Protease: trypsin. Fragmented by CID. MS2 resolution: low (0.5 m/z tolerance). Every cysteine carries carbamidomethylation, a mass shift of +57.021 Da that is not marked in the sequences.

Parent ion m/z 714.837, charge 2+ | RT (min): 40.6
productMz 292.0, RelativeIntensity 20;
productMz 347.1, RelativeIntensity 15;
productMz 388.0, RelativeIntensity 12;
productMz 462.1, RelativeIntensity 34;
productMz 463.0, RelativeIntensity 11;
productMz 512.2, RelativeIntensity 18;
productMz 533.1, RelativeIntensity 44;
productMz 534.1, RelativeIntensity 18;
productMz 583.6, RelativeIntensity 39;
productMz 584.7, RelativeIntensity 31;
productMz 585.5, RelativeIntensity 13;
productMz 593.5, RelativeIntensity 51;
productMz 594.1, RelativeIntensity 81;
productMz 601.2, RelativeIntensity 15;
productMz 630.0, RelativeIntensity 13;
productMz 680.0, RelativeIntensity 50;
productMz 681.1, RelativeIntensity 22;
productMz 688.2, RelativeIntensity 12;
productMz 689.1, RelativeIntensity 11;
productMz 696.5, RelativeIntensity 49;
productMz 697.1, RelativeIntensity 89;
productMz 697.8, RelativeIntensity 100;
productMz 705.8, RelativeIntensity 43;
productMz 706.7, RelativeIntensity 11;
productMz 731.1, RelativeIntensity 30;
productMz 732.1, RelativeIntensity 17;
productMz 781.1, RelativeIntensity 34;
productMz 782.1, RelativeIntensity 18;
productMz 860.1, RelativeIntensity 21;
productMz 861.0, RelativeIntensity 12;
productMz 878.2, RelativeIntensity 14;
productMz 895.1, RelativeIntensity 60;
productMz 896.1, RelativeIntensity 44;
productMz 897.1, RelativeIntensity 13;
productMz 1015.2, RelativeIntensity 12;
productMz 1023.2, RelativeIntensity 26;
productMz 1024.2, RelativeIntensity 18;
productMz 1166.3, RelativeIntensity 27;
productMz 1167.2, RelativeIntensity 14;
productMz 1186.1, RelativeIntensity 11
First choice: ELYQNTFADAEK (confidence 99%)
Modified residues: none
Molecular formula: C63H93N15O23
Backbone bonds with an ion: 8 of 11
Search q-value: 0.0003
Precursor neutral mass: 1427.659 Da
Stretches of unproven order: E1-L2, A10-K12
Explained peaks: y10²⁺ at 594.1 | y8 at 895.1 | y6 at 680.0 | y5 at 533.1 | precursor-H2O²⁺ at 705.8 | y7 at 781.1 | y4 at 462.1 | b6-H2O at 731.1 | y9 at 1023.2 | y6 M+1 at 681.1 | y9 M+1 at 1024.2 | y7 M+1 at 782.1 | y9²⁺ at 512.2 | y3 at 347.1 | b7-H2O or y8-NH3 at 878.2 | b5-H2O at 630.0 | b3-H2O at 388.0 | y10 at 1186.1 | y4 M+1 at 463.0